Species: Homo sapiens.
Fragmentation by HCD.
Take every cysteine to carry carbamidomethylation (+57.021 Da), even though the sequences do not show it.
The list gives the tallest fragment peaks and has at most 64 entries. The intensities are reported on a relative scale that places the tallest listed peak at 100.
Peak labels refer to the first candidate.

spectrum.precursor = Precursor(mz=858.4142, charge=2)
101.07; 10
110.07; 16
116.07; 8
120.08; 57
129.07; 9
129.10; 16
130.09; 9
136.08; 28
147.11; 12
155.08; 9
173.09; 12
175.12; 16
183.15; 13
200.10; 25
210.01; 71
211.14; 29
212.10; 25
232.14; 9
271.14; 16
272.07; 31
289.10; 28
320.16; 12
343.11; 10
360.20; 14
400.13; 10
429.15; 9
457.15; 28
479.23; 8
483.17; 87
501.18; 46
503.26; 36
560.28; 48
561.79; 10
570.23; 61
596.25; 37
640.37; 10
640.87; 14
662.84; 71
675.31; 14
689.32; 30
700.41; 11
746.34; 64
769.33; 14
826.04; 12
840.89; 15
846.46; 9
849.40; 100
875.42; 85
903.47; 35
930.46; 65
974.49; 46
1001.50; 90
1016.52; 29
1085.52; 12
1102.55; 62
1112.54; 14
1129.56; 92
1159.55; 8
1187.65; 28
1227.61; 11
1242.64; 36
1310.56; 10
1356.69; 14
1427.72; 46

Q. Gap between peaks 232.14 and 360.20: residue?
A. Here the gap is 128.06, a match for glutamine (Q) with its residue mass of 128.06.

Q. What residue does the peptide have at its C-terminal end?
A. The residue is glycine (G).

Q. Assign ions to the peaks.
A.
* 101.07 = a1
* 200.10 = internal-QA
* 232.14 = y2
* 271.14 = internal-QAA
* 272.07 = b2-NH3
* 289.10 = b2
* 343.11 = b3-NH3
* 360.20 = y3
* 457.15 = b4-NH3
* 560.28 = y5
* 570.23 = b5-NH3
* 675.31 = y6
* 746.34 = y7
* 769.33 = b7-NH3
* 849.40 = precursor-H2O 2+
* 930.46 = y9
* 1001.50 = y10
* 1112.54 = y11-NH3
* 1129.56 = y11
* 1242.64 = y12
* 1356.69 = y13
* 1427.72 = y14

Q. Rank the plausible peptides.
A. QCANLQAAIADAEQRG [very strong]

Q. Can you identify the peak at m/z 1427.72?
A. That's y14 at m/z 1427.72, in other words the last 14 residues (ANLQAAIADAEQRG), charge 1+.

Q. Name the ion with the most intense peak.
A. m/z 849.40, ion precursor-H2O 2+, the whole peptide after loss of water.